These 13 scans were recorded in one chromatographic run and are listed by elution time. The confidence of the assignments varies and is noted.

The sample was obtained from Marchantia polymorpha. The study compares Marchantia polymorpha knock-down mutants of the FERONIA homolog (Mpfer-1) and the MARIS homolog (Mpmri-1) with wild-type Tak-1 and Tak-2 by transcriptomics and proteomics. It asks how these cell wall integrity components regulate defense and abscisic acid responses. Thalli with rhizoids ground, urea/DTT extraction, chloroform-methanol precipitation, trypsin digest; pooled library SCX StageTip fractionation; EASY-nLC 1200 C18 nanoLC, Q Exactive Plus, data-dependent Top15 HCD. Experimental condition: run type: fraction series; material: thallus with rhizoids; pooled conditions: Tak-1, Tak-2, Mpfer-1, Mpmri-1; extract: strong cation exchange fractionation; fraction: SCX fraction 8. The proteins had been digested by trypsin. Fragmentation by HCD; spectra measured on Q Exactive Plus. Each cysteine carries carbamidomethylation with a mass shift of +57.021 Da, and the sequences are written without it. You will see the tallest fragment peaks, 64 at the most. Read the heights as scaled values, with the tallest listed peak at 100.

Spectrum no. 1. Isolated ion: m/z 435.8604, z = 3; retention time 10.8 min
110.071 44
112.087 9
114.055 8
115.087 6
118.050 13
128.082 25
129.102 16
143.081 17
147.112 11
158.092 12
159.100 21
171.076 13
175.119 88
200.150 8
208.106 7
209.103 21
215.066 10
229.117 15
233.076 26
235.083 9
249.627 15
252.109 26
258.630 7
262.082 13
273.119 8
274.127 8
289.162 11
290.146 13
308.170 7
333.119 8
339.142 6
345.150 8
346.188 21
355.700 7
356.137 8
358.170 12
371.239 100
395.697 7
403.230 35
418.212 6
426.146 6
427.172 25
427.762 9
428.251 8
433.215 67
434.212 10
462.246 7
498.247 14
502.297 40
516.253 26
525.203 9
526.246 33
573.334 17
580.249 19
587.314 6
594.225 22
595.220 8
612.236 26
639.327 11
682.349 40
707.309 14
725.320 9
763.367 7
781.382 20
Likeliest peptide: NHSADSLM(+15.99)SGGGR with an M+1 precursor - 0.99
Calculated mass: 1303.5575 Da
Cleavages seen: 8 of 12
Matched peaks: {"y1+": 175.119, "y5+": 433.215, "imm. H": 110.071, "y6-CH4SO+": 516.253, "b2+": 252.109, "b6+": 612.236, "b6-H2O+": 594.225, "y6+": 580.249, "b7-H2O+": 707.309, "y1-NH3+": 158.092, "y3+": 289.162, "b2-NH3+": 235.083, "b7+": 725.320, "b5+": 525.203, "imm. R-NH3": 112.087, "y5-H2O++": 208.106, "b3+": 339.142}

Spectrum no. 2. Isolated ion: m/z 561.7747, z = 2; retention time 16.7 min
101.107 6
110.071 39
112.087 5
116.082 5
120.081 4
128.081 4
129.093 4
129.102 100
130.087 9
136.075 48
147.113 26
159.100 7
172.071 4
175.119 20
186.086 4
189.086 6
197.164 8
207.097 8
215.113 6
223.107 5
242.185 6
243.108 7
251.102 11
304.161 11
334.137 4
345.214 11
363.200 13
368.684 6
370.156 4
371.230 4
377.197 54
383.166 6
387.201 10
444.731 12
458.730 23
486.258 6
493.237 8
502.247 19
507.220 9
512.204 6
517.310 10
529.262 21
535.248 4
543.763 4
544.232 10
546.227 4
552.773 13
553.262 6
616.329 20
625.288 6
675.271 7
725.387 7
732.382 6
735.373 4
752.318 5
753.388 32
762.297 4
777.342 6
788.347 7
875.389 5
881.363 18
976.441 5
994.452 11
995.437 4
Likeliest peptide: KLESSAHYST - 0.99
Calculated mass: 1121.5353 Da
Mass error: -0.4 ppm
Cleavages seen: 7 of 9
Matched peaks: {"b7++": 377.197, "imm. Y": 136.075, "imm. H": 110.071, "b7+": 753.388, "b8++": 458.730, "b6+": 616.329, "b9++": 502.247, "y8+": 881.363, "precursor-H2O++": 552.773, "y9+": 994.452, "int YS": 251.102, "y4+": 507.220, "y2+": 207.097, "b9-H2O++": 493.237, "b7-NH3++": 368.684, "b2+": 242.185, "precursor-NH3++": 553.262, "a1+": 101.107, "y2-H2O+": 189.086, "int SSAH": 383.166, "int YS-CO": 223.107, "y7+": 752.318, "y9-H2O+": 976.441, "b3+": 371.230, "b7-H2O+": 735.373, "y3+": 370.156}

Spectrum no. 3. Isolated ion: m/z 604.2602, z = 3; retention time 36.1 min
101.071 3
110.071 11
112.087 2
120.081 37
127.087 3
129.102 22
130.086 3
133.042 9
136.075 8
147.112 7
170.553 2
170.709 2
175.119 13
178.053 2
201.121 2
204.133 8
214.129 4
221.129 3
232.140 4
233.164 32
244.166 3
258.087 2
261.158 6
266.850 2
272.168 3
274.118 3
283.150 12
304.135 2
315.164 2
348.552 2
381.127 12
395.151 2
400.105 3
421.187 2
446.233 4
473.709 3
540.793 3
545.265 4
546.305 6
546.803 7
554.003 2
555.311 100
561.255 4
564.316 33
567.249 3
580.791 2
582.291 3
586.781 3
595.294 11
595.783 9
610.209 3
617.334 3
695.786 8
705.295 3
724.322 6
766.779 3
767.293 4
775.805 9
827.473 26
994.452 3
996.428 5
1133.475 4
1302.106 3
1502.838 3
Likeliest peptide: FICPCHGSQYN(+0.98)NQGK - 0.95
Calculated mass: 1809.7563 Da
Mass error: +1.4 ppm
Cleavages seen: 9 of 14
Matched peaks: {"imm. F": 120.081, "a2+": 233.164, "y1-H2O+": 129.102, "imm. H": 110.071, "y13++": 775.805, "imm. C(cam)": 133.042, "imm. Y": 136.075, "y12++": 695.786, "y2+": 204.133, "y1+": 147.112, "y6+": 724.322, "b2+": 261.158, "y9+": 996.428, "y5+": 561.255, "y4+": 446.233, "y13-NH3++": 767.293, "y10+": 1133.475, "imm. Q": 101.071, "y10++": 567.249, "y1-NH3+": 130.086, "b3+": 421.187, "y3-NH3+": 315.164}

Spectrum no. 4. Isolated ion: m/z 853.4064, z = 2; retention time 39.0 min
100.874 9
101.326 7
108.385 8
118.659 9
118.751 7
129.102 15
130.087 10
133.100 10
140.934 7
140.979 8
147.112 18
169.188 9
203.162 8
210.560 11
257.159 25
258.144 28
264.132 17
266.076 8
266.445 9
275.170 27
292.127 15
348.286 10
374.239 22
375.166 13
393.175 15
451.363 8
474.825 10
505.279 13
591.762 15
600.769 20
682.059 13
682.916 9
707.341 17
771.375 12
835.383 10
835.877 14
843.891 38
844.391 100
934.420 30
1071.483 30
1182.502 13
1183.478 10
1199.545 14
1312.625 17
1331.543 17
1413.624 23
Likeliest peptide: QYTIQHGENEMVQK with an M+1 precursor - 0.99
Calculated mass: 1703.7937 Da
Cleavages seen: 9 of 13
Matched peaks: {"precursor-NH3++": 844.391, "precursor-H2O++": 843.891, "b9+": 1071.483, "y8+": 934.420, "y2-NH3+": 258.144, "y2+": 275.170, "y2-H2O+": 257.159, "y3+": 374.239, "b10++": 600.769, "y1+": 147.112, "a2+": 264.132, "y11+": 1312.625, "y12++": 707.341, "b10-H2O++": 591.762, "y1-H2O+": 129.102, "b3+": 393.175, "b2+": 292.127, "y10+": 1199.545, "b10-H2O+": 1182.502, "b3-H2O+": 375.166, "y4+": 505.279, "b6+": 771.375, "y1-NH3+": 130.087}

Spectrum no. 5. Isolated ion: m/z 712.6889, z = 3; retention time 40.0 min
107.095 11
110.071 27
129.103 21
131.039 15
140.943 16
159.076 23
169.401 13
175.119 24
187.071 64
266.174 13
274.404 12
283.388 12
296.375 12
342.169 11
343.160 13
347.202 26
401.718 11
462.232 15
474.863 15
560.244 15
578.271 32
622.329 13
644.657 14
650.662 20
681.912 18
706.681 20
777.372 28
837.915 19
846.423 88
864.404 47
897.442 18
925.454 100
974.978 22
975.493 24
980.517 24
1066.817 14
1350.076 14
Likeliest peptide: GEVGTPSRPVPGHSSLDDATR with an M+1 precursor - 0.99
Calculated mass: 2134.0403 Da
Cleavages seen: 10 of 20
Matched peaks: {"y18++": 925.454, "y16++": 846.423, "b2+": 187.071, "y8+": 864.404, "y11++": 578.271, "y7+": 777.372, "imm. H": 110.071, "y3+": 347.202, "b10+": 980.517, "y1+": 175.119, "a2+": 159.076, "precursor-NH3+++": 706.681, "y16-NH3++": 837.915, "y4+": 462.232, "b4+": 343.160}

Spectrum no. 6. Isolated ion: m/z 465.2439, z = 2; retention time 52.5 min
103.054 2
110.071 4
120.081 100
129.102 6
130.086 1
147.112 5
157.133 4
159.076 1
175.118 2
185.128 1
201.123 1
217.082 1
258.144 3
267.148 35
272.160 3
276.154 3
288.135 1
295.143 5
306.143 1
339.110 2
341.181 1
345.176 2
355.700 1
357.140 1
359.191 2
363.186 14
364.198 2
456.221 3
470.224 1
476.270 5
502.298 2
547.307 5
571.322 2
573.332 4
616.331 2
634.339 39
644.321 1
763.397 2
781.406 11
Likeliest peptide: FFSAISEK with an M+1 precursor - 0.99
Calculated mass: 927.4702 Da
Cleavages seen: 7 of 7
Matched peaks: {"imm. F": 120.081, "y6+": 634.339, "a2+": 267.148, "y3+": 363.186, "y7+": 781.406, "y1-H2O+": 129.102, "y4+": 476.270, "y1+": 147.112, "b2+": 295.143, "y5+": 547.307, "int AI-CO": 157.133, "y2+": 276.154, "y2-H2O+": 258.144, "int SAI": 272.160, "y7-H2O+": 763.397, "y6-H2O+": 616.331, "int SAIS": 359.191, "y3-H2O+": 345.176, "int FSA-H2O": 288.135, "int SA": 159.076, "y1-NH3+": 130.086, "int AI": 185.128, "int SE": 217.082, "int FSA": 306.143, "int IS": 201.123}

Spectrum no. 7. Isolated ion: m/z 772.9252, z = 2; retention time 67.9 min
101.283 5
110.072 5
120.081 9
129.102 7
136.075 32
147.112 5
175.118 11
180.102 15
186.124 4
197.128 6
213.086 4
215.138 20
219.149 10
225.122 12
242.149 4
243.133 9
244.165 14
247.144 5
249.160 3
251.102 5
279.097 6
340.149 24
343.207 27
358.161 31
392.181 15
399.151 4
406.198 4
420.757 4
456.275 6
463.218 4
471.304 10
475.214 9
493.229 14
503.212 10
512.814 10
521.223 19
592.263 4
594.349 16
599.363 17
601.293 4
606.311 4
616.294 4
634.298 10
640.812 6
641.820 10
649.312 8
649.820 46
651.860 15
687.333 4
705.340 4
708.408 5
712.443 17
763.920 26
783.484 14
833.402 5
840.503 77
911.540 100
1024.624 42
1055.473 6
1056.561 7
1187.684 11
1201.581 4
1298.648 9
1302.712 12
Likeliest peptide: ELDYLAGAIQKPAR - 0.99
Calculated mass: 1543.8358 Da
Mass error: +0.0 ppm
Cleavages seen: 12 of 13
Matched peaks: {"y9+": 911.540, "y8+": 840.503, "y10+": 1024.624, "imm. Y": 136.075, "b3+": 358.161, "y3+": 343.207, "precursor-H2O++": 763.920, "b3-H2O+": 340.149, "a2+": 215.138, "b4+": 521.223, "y6+": 712.443, "y5+": 599.363, "y11++": 594.349, "int LDY": 392.181, "y12++": 651.860, "a4+": 493.229, "y7+": 783.484, "y12+": 1302.712, "b2-H2O+": 225.122, "y1+": 175.118, "y11+": 1187.684, "y4+": 471.304, "y10++": 512.814, "b5+": 634.298, "b4-H2O+": 503.212, "b2+": 243.133, "int DY": 279.097, "y9++": 456.275, "y13++": 708.408, "b8+": 833.402, "int DY-CO": 251.102, "a5+": 606.311, "int IQ": 242.149, "int DYLA": 463.218, "b6+": 705.340, "b6-H2O+": 687.333, "b5-H2O+": 616.294, "y8++": 420.757}

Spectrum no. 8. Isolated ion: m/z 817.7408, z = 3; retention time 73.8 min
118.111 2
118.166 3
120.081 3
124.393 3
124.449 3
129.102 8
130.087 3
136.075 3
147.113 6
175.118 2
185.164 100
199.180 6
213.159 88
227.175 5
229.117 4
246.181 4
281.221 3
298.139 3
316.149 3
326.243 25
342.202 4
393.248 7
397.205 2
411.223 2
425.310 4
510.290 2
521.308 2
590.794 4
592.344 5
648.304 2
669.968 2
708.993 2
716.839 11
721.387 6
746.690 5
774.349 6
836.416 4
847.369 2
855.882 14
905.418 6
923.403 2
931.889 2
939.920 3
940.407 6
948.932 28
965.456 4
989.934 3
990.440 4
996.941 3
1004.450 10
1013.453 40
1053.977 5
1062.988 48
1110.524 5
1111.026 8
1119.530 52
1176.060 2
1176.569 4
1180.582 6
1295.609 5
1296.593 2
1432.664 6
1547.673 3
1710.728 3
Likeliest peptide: VIIVESVYDHDSKEDEAQFVK with an M+1 precursor - 0.99
Calculated mass: 2449.2013 Da
Cleavages seen: 19 of 20
Matched peaks: {"a2+": 185.164, "b2+": 213.159, "y19++": 1119.530, "y18++": 1062.988, "y17++": 1013.453, "y16++": 948.932, "b3+": 326.243, "y14++": 855.882, "y12++": 716.839, "y17-H2O++": 1004.450, "y19-H2O++ iso1": 1111.026, "y1-H2O+": 129.102, "y3+": 393.248, "y15++": 905.418, "y10+": 1180.582, "y6+": 721.387, "y1+": 147.113, "int II-CO": 199.180, "y13++": 774.349, "y12+": 1432.664, "y19+++": 746.690, "y18-H2O++": 1053.977, "int II": 227.175, "y11+": 1295.609, "y5+": 592.344, "y19-H2O++": 1110.524, "b4+": 425.310, "y2+": 246.181, "y8+": 965.456, "y7+": 836.416, "int VE": 229.117, "y20++ iso1": 1176.569, "y10++": 590.794, "int IVE": 342.202, "y1-NH3+": 130.087, "int VES-H2O": 298.139, "y16-H2O++": 939.920, "imm. Y": 136.075, "imm. F": 120.081, "int VES": 316.149, "y4+": 521.308, "y14-NH3++": 847.369, "y18+++": 708.993, "y11++": 648.304, "y20++": 1176.060}

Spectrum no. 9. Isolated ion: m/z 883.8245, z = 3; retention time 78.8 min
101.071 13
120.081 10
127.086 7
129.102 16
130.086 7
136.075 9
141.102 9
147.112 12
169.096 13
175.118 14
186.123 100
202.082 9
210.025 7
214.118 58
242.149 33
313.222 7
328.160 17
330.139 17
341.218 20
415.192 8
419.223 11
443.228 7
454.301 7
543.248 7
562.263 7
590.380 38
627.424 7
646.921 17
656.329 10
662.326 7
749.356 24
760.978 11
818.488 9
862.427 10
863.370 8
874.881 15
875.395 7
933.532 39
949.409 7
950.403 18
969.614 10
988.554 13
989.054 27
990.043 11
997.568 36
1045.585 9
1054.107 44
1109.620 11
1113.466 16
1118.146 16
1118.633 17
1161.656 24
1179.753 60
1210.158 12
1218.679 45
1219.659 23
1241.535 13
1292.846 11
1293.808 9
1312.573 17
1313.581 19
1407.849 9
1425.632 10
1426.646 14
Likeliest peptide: NVNSQLQTEDIDIPLTQIRPVKK - 0.99
Calculated mass: 2648.4497 Da
Mass error: +0.7 ppm
Cleavages seen: 14 of 22
Matched peaks: {"a2+": 186.123, "y10+": 1179.753, "b2+": 214.118, "y21++": 1218.679, "y18++": 1054.107, "y16++": 933.532, "y10++": 590.380, "y17++": 997.568, "int QL": 242.149, "y17-NH3++": 989.054, "y20++": 1161.656, "y11++": 646.921, "int NSQ": 330.139, "b3+": 328.160, "y1-H2O+": 129.102, "y19++": 1118.146, "imm. Q": 101.071, "y17-H2O++": 988.554, "y21-NH3++": 1210.158, "y1+": 147.112, "y11+": 1292.846, "y13++": 760.978, "y19-NH3++": 1109.620, "b6+": 656.329, "y8+": 969.614, "y14++": 818.488, "y12+": 1407.849, "int NS": 202.082, "y18-NH3++": 1045.585, "b4+": 415.192, "y4-NH3+": 454.301, "y1-NH3+": 130.086, "b5+": 543.248, "y5+": 627.424}

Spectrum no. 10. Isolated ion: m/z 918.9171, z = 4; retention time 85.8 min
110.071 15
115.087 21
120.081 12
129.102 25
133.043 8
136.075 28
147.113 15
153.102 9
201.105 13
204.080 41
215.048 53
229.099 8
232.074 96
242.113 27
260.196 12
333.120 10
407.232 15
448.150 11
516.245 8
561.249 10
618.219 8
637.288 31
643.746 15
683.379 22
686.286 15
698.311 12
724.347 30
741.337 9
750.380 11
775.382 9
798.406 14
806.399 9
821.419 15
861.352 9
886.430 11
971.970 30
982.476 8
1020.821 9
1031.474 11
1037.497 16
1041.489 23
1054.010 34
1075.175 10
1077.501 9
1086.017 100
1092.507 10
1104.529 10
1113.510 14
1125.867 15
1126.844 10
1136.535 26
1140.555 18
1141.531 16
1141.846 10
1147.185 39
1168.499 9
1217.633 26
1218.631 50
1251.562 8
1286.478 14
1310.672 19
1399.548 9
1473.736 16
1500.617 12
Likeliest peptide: ACTDYDTSEKDITPMGGFAHYGIVNEDYLM(+15.99)IK with an M+2 precursor - 0.99
Calculated mass: 3669.6313 Da
Cleavages seen: 19 of 31
Matched peaks: {"y19++": 1086.017, "b2+": 232.074, "a2+": 204.080, "y30+++": 1147.185, "y19+++": 724.347, "y17++": 971.970, "imm. Y": 136.075, "y20++": 1136.535, "y1-H2O+": 129.102, "y8+": 1041.489, "y5+": 683.379, "y11+": 1310.672, "y9+": 1140.555, "y12+": 1473.736, "y18++": 1037.497, "y1+": 147.113, "imm. H": 110.071, "b11++": 643.746, "y3+": 407.232, "b11+": 1286.478, "y29+++": 1113.510, "y6+": 798.406, "int PM-CO": 201.105, "imm. F": 120.081, "y2+": 260.196, "b13+": 1500.617, "b4+": 448.150, "y28+++": 1075.175, "b3+": 333.120, "int PMGGFA": 561.249, "y19-NH3++": 1077.501, "y27+++": 1020.821, "y26+++": 982.476, "imm. C(cam)": 133.043, "int PM": 229.099}

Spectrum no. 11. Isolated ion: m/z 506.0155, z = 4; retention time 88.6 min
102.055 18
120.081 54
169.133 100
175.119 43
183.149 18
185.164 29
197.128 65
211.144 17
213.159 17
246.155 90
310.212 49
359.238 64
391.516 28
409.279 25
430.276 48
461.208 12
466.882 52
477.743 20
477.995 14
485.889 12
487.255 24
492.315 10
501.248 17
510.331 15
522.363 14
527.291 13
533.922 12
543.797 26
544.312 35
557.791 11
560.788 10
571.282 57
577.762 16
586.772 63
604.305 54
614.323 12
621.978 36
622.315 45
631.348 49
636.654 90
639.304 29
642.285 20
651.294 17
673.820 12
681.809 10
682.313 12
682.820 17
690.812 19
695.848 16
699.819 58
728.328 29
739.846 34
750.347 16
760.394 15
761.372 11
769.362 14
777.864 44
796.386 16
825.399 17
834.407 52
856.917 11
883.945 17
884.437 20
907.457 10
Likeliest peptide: IPVLVTPEGGIFESNAIAR, carrying a calcium ion in place of two protons (+37.947 Da) at an undetermined site - 0.90
Matched peaks: {"y2+": 246.155, "y3+": 359.238, "y13++": 699.819, "imm. F": 120.081, "b3+": 310.212, "y6+": 631.348, "y4+": 430.276, "y1+": 175.119, "y5+": 544.312, "int PVLV": 409.279, "y12-H2O++": 642.285, "y18++++": 477.743, "y13-H2O++": 690.812, "a2+": 183.149, "imm. E": 102.055, "y12++": 651.294, "b2+": 211.144, "y14++": 750.347, "y7+": 760.394, "int PVLVT": 510.331, "y18++++ iso1": 477.995, "b5+": 522.363, "y5-NH3+": 527.291, "y6-NH3+": 614.323, "y8+": 907.457}

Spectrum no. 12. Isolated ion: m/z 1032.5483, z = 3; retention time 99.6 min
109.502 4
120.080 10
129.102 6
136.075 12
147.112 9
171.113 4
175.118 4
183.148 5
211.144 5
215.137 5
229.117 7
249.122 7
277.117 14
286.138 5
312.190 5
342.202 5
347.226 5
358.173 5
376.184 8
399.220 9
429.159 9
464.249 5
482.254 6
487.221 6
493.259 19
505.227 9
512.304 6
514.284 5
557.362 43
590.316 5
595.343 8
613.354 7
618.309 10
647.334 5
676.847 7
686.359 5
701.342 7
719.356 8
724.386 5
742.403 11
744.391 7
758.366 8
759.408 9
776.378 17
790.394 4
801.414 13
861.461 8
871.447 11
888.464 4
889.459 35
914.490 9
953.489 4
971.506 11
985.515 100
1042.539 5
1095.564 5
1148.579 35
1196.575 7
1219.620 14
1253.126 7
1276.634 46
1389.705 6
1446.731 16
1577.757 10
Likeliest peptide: EFVELTGIPITSTLM(+15.99)GLGAYPESDPLSLK with an M+1 precursor - 0.80 / EFVELTGIP(+15.99)ITSTLMGLGAYPESDPLSLK with an M+1 precursor - 0.10
Matched peaks (best match): {"y9+": 985.515, "y12+": 1276.634, "y5+": 557.362, "b8+": 889.459, "y10+": 1148.579, "y9++": 493.259, "b7+": 776.378, "y14+": 1446.731, "y11+": 1219.620, "b2+": 277.117, "imm. Y": 136.075, "b8-H2O+": 871.447, "b5+": 618.309, "imm. F": 120.080, "int PESD": 429.159, "y1+": 147.112, "int PITS": 399.220, "b4+": 505.227, "a8+": 861.461, "b6+": 719.356, "b7-H2O+": 758.366, "b3+": 376.184, "b6-H2O+": 701.342, "int PITSTL": 613.354, "int VE": 229.117, "a2+": 249.122, "y1-H2O+": 129.102, "y13+": 1389.705, "int IP-CO": 183.148, "a5+": 590.316, "int PIT": 312.190, "b3-H2O+": 358.173, "y3+": 347.226, "y13-H2O++": 686.359, "int VEL": 342.202, "int IP": 211.144, "int LT": 215.137, "int GI": 171.113, "y8+": 888.464}

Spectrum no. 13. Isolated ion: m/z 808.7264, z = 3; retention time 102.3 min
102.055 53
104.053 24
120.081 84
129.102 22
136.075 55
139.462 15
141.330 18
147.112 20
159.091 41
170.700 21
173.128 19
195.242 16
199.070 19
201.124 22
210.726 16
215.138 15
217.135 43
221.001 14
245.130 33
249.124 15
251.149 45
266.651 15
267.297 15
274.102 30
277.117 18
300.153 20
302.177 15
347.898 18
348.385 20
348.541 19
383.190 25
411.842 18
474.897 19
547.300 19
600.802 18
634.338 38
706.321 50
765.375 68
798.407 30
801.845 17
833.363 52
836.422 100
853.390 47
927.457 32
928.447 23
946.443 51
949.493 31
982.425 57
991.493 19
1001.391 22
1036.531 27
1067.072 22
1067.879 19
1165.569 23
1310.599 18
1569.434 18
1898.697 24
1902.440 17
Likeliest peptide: LHISAEFEGGSEESIAMSGEITK with an M+2 precursor - 0.90
Calculated mass: 2421.1370 Da
Cleavages seen: 11 of 22
Matched peaks: {"y8+": 836.422, "imm. F": 120.081, "y7+": 765.375, "imm. E": 102.055, "b2+": 251.149, "b4-H2O++": 217.135, "y6+": 634.338, "b8+": 927.457, "y9+": 949.493, "b7+": 798.407, "int GSE": 274.102, "y10+": 1036.531, "y7++": 383.190, "imm. M": 104.053, "y11+": 1165.569, "y1-H2O+": 129.102, "int GEI": 300.153, "y1+": 147.112, "y5+": 547.300}